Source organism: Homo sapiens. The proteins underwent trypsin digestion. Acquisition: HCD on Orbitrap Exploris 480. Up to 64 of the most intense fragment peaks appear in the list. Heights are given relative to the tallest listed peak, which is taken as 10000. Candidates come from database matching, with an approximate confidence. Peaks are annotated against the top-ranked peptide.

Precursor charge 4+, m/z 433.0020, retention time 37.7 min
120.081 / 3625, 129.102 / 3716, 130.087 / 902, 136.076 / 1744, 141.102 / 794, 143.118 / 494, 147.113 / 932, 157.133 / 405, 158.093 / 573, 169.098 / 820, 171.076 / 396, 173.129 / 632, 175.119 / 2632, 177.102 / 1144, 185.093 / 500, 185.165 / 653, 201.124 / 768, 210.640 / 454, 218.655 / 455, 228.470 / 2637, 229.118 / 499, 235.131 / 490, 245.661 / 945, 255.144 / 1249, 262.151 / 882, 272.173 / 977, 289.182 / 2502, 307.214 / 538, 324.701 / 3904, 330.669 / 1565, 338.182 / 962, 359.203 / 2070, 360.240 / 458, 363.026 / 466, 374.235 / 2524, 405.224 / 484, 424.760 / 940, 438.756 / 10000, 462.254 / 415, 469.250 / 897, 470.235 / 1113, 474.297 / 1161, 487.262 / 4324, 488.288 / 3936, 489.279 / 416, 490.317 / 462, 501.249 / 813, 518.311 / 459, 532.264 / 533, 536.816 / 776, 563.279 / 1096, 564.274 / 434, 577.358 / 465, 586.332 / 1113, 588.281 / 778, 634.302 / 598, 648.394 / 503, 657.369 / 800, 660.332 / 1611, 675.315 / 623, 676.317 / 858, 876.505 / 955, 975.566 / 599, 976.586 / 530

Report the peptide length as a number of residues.
Its length is 16 residues.

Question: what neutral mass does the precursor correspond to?
A neutral mass of 1727.979 Da follows from (m/z − 1.00728) × 4.

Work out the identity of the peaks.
{"y(1) +R": 175.119, "y(2) +P": 272.173, "y(3) +S": 359.203, "y(4) +Q": 487.262, "y(5) +V": 586.332, "y(6) +A": 657.369, "b(5)": 577.358, "b(5)++": 289.182, "b(6) +A": 648.394, "b(6)++": 324.701, "b(7)++ +V": 374.235, "b(8) +E": 876.505, "b(8)++": 438.756, "b(9) +V": 975.566, "b(9)++": 488.288, "b(10)++ +P": 536.816, "y(1)-NH3": 158.093, "y(2)-NH3": 255.144, "y(4)-H2O": 469.250, "y(4)-NH3": 470.235, "y(4)-H2O++": 235.131, "internal-PA-CO": 141.102, "internal-PA": 169.098, "internal-SP": 185.093, "internal-VE-CO": 201.124, "internal-VE": 229.118}

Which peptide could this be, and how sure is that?
  RIVAHAVEVPAVQSPR 99%
Probably co-isolated: FRTITSSYYR (3+, m/z 431.89): y(2) 338.182, b(3) 405.224, y(3) 501.249, b(4) 518.311, y(4) 588.281